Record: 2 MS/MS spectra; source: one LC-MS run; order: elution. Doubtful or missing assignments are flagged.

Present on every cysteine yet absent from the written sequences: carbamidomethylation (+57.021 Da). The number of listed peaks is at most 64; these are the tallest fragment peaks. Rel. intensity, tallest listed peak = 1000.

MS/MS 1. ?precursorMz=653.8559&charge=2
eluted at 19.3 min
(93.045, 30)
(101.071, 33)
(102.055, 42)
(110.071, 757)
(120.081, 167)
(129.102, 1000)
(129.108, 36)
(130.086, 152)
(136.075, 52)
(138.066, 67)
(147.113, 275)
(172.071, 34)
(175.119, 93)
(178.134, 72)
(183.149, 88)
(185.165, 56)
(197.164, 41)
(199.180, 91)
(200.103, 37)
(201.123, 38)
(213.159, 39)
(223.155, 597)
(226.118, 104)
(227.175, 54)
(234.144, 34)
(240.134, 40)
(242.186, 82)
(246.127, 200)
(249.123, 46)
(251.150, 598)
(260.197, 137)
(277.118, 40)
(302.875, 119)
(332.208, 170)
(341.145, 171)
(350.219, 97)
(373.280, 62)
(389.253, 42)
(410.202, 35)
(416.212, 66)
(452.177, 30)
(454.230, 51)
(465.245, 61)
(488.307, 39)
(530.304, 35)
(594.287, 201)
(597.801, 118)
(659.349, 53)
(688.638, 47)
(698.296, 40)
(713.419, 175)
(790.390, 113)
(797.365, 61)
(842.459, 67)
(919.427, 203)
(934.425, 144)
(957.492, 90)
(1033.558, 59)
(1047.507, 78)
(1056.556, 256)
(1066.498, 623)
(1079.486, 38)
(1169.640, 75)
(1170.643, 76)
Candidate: unassigned

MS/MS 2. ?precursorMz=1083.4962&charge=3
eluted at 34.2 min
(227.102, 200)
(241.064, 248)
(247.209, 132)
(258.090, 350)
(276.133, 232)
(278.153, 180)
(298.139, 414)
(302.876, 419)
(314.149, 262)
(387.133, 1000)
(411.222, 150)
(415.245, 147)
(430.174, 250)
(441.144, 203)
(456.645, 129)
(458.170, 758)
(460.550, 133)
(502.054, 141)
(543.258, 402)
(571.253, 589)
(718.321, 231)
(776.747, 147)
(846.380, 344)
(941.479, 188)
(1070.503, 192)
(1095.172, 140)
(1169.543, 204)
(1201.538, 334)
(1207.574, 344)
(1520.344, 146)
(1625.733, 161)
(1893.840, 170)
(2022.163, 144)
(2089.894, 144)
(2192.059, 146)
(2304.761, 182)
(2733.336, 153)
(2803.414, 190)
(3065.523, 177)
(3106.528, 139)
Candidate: not identified

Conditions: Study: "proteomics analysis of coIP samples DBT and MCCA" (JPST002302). Material from Mus musculus was analysed. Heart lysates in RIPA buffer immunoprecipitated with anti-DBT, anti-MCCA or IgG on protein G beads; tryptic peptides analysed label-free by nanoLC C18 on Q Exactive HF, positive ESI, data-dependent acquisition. Recorded for this sample: genotype: wild type; treatment: IgG control pull-down. The digestion used trypsin. The experiment used HCD for fragmentation.